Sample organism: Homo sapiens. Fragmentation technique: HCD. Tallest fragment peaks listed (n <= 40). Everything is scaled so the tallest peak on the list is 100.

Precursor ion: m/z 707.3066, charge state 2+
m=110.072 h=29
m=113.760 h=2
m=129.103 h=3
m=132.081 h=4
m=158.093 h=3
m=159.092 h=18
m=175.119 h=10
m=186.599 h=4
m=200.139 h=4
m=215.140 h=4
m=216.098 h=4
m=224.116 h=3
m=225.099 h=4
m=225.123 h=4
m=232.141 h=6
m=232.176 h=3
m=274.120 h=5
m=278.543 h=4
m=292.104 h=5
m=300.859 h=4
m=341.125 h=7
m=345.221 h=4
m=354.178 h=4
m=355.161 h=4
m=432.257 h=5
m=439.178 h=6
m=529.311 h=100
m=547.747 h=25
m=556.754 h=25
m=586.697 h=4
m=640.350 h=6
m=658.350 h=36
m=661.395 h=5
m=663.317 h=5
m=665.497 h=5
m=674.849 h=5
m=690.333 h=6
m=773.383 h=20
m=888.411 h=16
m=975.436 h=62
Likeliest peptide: DWHSDDEPSLGR - very strong
Calculated mass: 1412.5957 Da | Precursor mass error: +2.1 ppm | Intensity explained: 80% | From protein: Alpha-ketoglutarate-dependent dioxygenase alkB homolog 3 (ALKBH3, Q96Q83) | Position in protein: 189-200 | Protein's organism: Homo sapiens | Observed mass: 1412.599 Da | Order not fixed by the main ion series: D1-W2
Peak annotations: imm(H) 110.07; y1-NH3 158.09; imm(W) 159.09; y1 175.12; int HS 225.10; y2 232.14; a2 274.12; y3 345.22; y4 432.26; b3 439.18; y5 529.31; y10-H2O^2 547.75; y10^2 556.75; y6-H2O 640.35; y6 658.35; y7 773.38; y8 888.41; y9 975.44